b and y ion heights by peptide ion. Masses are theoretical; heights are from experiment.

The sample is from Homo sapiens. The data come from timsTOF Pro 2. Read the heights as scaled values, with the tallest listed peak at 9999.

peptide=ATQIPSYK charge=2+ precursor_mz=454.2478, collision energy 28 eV
310.176	1225 [y2]
397.208	953 [y3]
414.235	378 [b4]
494.261	9999 [y4]
607.345	1680 [y5]
735.404	1815 [y6]
761.383	726 [b7]
836.451	1800 [y7]

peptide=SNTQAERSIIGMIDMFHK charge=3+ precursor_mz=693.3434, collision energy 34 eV
303.130	7987 [b3]
431.188	3891 [b4]
431.240	4765 [y3]
489.730	8051 [y8 2+]
494.246	5165 [b9 2+]
502.226	3757 [b5]
546.272	7651 [y9 2+]
550.788	4228 [b10 2+]
562.281	7314 [y4]
631.268	2954 [b6]
677.308	4831 [y5]
724.381	5234 [y12 2+]
787.369	4025 [b7]
788.902	9999 [y13 2+]
790.392	3020 [y6]
824.395	5302 [b15 2+]
824.421	7114 [y14 2+]
874.401	6508 [b8]
888.450	1410 [y15 2+]
921.432	1878 [y7]
938.974	5434 [y16 2+]
978.454	7651 [y8]
987.485	5371 [b9]
995.995	4228 [y17 2+]
1091.538	5639 [y9]
1100.569	3757 [b10]
1157.591	5165 [b11]

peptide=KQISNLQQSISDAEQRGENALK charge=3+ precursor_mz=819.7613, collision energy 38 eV
370.245	5395 [b3]
457.277	2434 [b4]
470.764	5000 [b8 2+]
514.280	7563 [b9 2+]
558.294	5195 [y10 2+]
571.320	4934 [b5]
659.323	3552 [y12 2+]
715.865	3750 [y13 2+]
759.381	4145 [y14 2+]
787.442	2961 [y7]
812.462	1382 [b7]
823.411	6118 [y15 2+]
940.521	658 [b8]
1001.003	4343 [y18 2+]
1007.003	9999 [b18 2+]
1044.519	3947 [y19 2+]
1044.543	658 [y9]
1064.025	5063 [b19 2+]
1099.543	3816 [b20 2+]
1101.062	5195 [y20 2+]
1115.580	3420 [y10]
1156.085	4406 [b21 2+]
1165.091	3354 [y21 2+]
1230.607	1842 [y11]
1342.696	2961 [b12]

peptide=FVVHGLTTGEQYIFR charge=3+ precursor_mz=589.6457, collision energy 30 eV
322.187	3879 [y2]
435.271	5722 [y3]
483.271	1244 [b4]
540.293	3383 [b5]
598.335	9999 [y4]
653.377	6664 [b6]
666.833	3830 [b12 2+]
711.362	1741 [y12 2+]
726.393	8559 [y5]
754.425	4128 [b7]
855.436	2685 [y6]
855.472	3681 [b8]
912.457	3879 [y7]
912.494	4030 [b9]
1013.505	1294 [y8]
1041.536	2588 [b10]
1114.553	1791 [y9]
1169.595	2140 [b11]

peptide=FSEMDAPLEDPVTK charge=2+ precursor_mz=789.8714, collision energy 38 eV
235.108	3213 [b2]
248.160	5400 [y2]
364.150	1752 [b3]
444.282	5766 [y4]
495.191	5107 [b4]
559.309	5620 [y5]
610.218	8466 [b5]
681.255	3650 [b6]
688.351	3503 [y6]
778.308	4670 [b7]
801.435	4160 [y7]
891.392	3576 [b8]
898.488	9999 [y8]
969.525	4526 [y9]
1084.552	5034 [y10]
1135.461	4670 [b10]
1215.593	1898 [y11]
1344.635	1606 [y12]
1431.667	7153 [y13]

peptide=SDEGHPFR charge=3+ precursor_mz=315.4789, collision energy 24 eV
307.164	3215 [y5 2+]
322.187	1454 [y2]
419.240	9999 [y3]
556.299	2026 [y4]
613.320	1410 [y5]
742.363	2732 [y6]

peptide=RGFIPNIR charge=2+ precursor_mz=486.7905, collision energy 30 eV
288.203	3401 [y2]
361.198	4218 [b3]
402.246	4760 [y3]
474.282	6122 [b4]
499.299	7821 [y4]
612.383	5917 [y5]
685.378	9999 [b6]
759.451	5576 [y6]
798.462	1700 [b7]
816.473	4897 [y7]

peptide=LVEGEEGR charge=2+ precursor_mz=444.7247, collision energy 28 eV
232.140	563 [y2]
342.202	278 [b3]
361.183	556 [y3]
490.226	536 [y4]
547.247	4758 [y5]
676.290	9999 [y6]
775.358	1058 [y7]

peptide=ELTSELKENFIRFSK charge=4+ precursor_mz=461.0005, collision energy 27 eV
381.213	4035 [y3]
431.214	3252 [b4]
520.780	5600 [y8 2+]
537.314	3613 [y4]
584.827	9999 [y9 2+]
596.298	1566 [b10 2+]
641.369	5302 [y10 2+]
650.398	3193 [y5]
705.891	4819 [y11 2+]
749.407	2890 [y12 2+]
797.467	5122 [y6]
911.510	8676 [y7]
1040.552	6264 [y8]
1168.647	3432 [y9]